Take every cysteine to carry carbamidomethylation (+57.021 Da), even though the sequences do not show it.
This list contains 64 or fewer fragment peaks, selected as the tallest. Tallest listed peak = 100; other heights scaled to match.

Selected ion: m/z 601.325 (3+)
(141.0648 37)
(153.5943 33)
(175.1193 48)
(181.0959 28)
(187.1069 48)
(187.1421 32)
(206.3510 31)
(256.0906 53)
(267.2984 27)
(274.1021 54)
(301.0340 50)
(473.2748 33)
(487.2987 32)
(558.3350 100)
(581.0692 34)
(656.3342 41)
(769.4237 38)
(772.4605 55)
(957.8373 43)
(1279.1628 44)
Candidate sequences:
1. GTDVLTGESGLTIAQIAR (prob. 90%)
Calculated monoisotopic mass: 1800.9581 Da
Matched intensity: 44%
Measured neutral mass: 1800.953 Da
Residues the ladder does not order: G1-D3, V4-L11, T12-I13, Q15-A17
Fragment matches:
mz,ion
141.0648,b2-H2O
175.1193,y1
256.0906,b3-H2O
274.1021,b3
487.2987,y4
558.3350,y5
772.4605,y7

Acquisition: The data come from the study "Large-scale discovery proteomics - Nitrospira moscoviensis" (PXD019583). The sample analysed here came from Nitrospira moscoviensis. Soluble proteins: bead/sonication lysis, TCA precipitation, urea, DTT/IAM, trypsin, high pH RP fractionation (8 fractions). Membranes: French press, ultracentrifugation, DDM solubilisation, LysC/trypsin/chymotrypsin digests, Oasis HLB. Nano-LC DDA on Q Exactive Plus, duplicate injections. Recorded for this sample: run type: fraction series; strain: M-1; genome: NZ_CP011801.1; material: cells; medium: NOB mineral salts medium with nitrite; setting: membrane bioreactor, steady state; extract: soluble protein fraction, high pH reversed-phase fractionated; fraction: high pH fraction 5. enzyme=trypsin.